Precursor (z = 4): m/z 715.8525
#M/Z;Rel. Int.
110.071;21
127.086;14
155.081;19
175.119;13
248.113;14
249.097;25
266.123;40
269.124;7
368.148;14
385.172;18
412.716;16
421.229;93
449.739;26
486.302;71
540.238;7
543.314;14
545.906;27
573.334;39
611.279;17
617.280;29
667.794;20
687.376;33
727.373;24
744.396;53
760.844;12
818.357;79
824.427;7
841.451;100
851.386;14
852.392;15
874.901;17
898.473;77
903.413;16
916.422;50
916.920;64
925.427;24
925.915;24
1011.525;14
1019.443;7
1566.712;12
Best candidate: HQHVDSSSGRENVSDLTLGPGNSPITR
Assignment confidence: very high
Mods: none
Calculated monoisotopic mass: 2859.3860 Da
Error: -1.8 ppm
Backbone bonds with an ion: 14 of 26
Protein's organism: Homo sapiens
Peaks accounted for: 110.071 imm(H) | 127.086 int. GP-CO | 155.081 int. GP | 175.119 y1 | 248.113 b2-H2O | 249.097 b2-NH3 | 266.123 b2 | 269.124 int. PGN | 385.172 b3-H2O | 412.716 y8-NH3++ | 421.229 y8++ | 449.739 y9++ | 486.302 y4 | 545.906 b15+++ | 573.334 y5 | 617.280 b5 | 667.794 b12++ | 687.376 y6 | 727.373 y7-NH3 | 744.396 y7 | 760.844 b14++ | 818.357 b15++ | 824.427 y8-NH3 | 841.451 y8 | 874.901 b16++ | 898.473 y9 | 916.422 b17-H2O++ | 916.920 b17-H2O++ isotope | 925.427 b17++

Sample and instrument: The sample was sourced from Homo sapiens. Peptides were fragmented with HCD.